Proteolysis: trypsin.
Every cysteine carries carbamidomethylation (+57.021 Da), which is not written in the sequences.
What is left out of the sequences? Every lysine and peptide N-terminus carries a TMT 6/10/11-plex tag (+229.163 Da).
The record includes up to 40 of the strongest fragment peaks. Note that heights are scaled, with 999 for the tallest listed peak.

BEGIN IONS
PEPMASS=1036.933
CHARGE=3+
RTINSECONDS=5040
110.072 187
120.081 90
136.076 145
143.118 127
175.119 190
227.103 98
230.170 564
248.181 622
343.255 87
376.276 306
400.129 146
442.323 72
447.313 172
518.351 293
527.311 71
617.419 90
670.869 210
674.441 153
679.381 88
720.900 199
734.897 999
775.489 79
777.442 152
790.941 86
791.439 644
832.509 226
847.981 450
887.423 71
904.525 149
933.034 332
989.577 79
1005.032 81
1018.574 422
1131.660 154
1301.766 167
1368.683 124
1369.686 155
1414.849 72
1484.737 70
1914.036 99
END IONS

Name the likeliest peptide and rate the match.
- RLGHNFVGTEQILLGLIGEGTGVAAK, probability 0.99

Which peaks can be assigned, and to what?
376.276 -> y1, 447.313 -> y2, 518.351 -> y3, 617.419 -> y4, 674.441 -> y5, 775.489 -> y6, 832.509 -> y7, 1018.574 -> y9, 1131.660 -> y10, 1301.766 -> y12, 1414.849 -> y13, 527.311 -> b7++, 670.869 -> b10++, 734.897 -> b11++, 791.439 -> b12++, 847.981 -> b13++, 904.525 -> b14++, 933.034 -> b15++, 989.577 -> b16++, 110.072 -> imm H, 120.081 -> imm F, 230.170 -> intact tag

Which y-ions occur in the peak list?
y1, y2, y3, y4, y5, y6, y7, y9, y10, y12 and y13.

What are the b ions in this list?
b7, b10, b11, b12, b13, b14, b15 and b16.

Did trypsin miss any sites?
1, on the C-terminal side of R1.

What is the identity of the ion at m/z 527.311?
That peak, m/z 527.311, is b7++: the first 7 residues (RLGHNFV), charge 2+.